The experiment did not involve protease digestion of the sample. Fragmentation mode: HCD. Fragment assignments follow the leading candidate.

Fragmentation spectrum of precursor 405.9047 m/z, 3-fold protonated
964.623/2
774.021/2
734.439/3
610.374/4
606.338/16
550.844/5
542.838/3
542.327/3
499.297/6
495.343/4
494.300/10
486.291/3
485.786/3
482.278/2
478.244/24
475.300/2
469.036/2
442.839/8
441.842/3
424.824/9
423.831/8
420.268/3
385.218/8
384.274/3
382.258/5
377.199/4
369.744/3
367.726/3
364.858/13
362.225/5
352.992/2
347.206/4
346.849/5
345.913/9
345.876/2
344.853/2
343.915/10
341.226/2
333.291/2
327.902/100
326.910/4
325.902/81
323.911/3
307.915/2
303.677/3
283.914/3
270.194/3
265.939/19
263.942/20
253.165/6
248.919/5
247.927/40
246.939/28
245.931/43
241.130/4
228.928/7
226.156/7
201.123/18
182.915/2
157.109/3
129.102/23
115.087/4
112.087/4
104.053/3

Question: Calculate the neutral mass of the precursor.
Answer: Subtract 1.00728 from the m/z and multiply the result by 3: 1214.692 Da.

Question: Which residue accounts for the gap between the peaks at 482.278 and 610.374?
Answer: Spacing 128.096 -> lysine (K), residue mass 128.095.

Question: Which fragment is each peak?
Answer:
- 104.053: immonium M
- 112.087: immonium R-17
- 201.123: a2
- 303.677: y5^2
- 367.726: y6^2
- 369.744: b6^2
- 377.199: y3
- 385.218: b3
- 420.268: b7^2
- 478.244: y4
- 482.278: b4
- 485.786: y8-17^2
- 486.291: y8-17^2 M+1
- 494.300: y8^2
- 542.327: y9-17^2
- 550.844: y9^2
- 606.338: y5
- 610.374: b5
- 734.439: y6

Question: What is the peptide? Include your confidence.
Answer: DLRPKKTRAM
Estimated probability: 0.99
Close rivals: none close

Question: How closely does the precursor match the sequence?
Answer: We calculate m/z 405.9045, so the error is +0.4 ppm.

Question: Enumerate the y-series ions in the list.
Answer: y3, y4, y5, y6, y8 and y9.

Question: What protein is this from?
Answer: Large ribosomal subunit protein uL29 (RPL35, P42766), residues 82 to 91.

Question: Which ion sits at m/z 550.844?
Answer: That's y9^2 at m/z 550.844, in other words the last 9 residues (LRPKKTRAM), charge 2+.